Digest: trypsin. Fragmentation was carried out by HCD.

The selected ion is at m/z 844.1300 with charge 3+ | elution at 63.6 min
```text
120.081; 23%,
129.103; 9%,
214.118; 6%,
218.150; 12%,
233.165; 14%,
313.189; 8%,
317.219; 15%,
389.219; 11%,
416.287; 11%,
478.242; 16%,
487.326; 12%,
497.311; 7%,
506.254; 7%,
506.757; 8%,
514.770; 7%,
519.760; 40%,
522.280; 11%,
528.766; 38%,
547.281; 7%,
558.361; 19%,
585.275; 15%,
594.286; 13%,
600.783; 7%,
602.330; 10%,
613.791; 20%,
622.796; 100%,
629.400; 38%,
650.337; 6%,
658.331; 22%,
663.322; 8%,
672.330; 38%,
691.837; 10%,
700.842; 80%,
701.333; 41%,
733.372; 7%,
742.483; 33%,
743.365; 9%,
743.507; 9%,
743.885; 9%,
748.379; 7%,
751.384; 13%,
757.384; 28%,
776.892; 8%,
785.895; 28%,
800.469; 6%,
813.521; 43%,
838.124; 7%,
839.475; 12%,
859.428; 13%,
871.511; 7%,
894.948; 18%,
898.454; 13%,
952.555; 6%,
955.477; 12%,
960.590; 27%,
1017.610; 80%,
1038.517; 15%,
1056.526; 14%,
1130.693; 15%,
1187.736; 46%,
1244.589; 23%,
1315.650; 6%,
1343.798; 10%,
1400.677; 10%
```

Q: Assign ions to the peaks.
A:
- 120.08: immonium F
- 129.10: y_1-H2O
- 214.12: int(GVG)
- 218.15: y_2
- 313.19: int(AAAV)
- 317.22: y_3
- 389.22: int(LGFA)
- 416.29: y_4
- 478.24: b_9²⁺
- 487.33: y_5
- 519.76: b_10-H2O²⁺
- 522.28: b_4
- 528.77: b_10²⁺
- 558.36: y_6
- 585.28: b_11-H2O²⁺
- 594.29: b_11²⁺
- 613.79: b_12-H2O²⁺
- 622.80: b_12²⁺
- 629.40: y_7
- 650.34: b_6
- 663.32: b_13-H2O²⁺
- 672.33: b_13²⁺
- 691.84: b_14-H2O²⁺
- 700.84: b_14²⁺
- 733.37: b_7-H2O
- 742.48: y_8
- 748.38: b_15-H2O²⁺
- 751.38: b_7
- 757.38: b_15²⁺
- 776.89: b_16-H2O²⁺
- 785.90: b_16²⁺
- 813.52: y_9
- 838.12: precursor-H2O³⁺
- 859.43: b_17²⁺
- 894.95: b_18²⁺
- 898.45: b_8
- 955.48: b_9
- 960.59: y_10
- 1017.61: y_11
- 1038.52: b_10-H2O
- 1056.53: b_10
- 1130.69: y_12
- 1244.59: b_12
- 1343.80: y_15
- 1400.68: b_14

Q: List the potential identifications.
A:
#1 HRLDAGTFGTMGVGLGFAIAAAVVAK (0.99)

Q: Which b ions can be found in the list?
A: b4, b6, b7, b8, b9, b10, b11, b12, b13, b14, b15, b16, b17 and b18.

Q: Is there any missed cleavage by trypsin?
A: 1 found, after R2.

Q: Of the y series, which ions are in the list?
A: y2, y3, y4, y5, y6, y7, y8, y9, y10, y11, y12 and y15.